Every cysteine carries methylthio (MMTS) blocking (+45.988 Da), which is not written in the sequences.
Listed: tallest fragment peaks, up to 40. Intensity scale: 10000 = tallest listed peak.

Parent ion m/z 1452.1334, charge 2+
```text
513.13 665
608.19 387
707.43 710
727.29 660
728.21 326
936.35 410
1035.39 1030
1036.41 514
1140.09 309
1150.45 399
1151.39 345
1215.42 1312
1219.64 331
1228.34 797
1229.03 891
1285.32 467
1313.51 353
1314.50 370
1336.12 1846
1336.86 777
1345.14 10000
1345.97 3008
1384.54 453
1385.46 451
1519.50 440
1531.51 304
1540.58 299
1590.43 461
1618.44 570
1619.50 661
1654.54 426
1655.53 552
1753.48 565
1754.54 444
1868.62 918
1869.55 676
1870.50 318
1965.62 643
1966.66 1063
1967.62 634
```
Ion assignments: 608.19: y6, 936.35: y9, 1150.45: y11, 1313.51: y12, 1384.54: y13, 1531.51: y14, 1618.44: y15, 1965.62: y18, 1215.42: y22^2, 1345.14: y24^2, 727.29: b6, 1285.32: b11, 1519.50: b13, 1590.43: b14, 1753.48: b15, 1336.12: y24-H2O^2, 1035.39: y10 or b9, 1868.62: y17 or b16, 728.21: b6 M+1, 1151.39: y11 M+1, 1385.46: y13 M+1, 1619.50: y15 M+1, 1754.54: b15 M+1
Peptide matches:
* VDPYHDPNPSYSFAYDVNDVTTGDSK, probability 0.99
Modified residues: none | Precursor mass error: -1.6 ppm | From protein: Cuticle protein (BEMITA_LOCUS4224, A0A9P0CC31) | Species: Bemisia tabaci | Precursor neutral mass: 2902.252 Da | Order taken from the database: V1-D2, P3-Y4, H5-D6, P7-N8, P9-Y11, D16-V17, N18-V20, T21-K26

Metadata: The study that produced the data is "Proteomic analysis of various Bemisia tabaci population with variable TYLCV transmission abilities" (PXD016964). The material is from Bemisia tabaci. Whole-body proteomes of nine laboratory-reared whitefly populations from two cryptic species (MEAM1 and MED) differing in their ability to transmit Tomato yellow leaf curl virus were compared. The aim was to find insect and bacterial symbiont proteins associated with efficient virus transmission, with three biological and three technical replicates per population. Sample conditions: material: whole adult insects; medium: cotton seedlings. The digestion used trypsin. Spectra were acquired on LTQ Orbitrap Velos. Expect fragment mass errors of up to 0.5 m/z.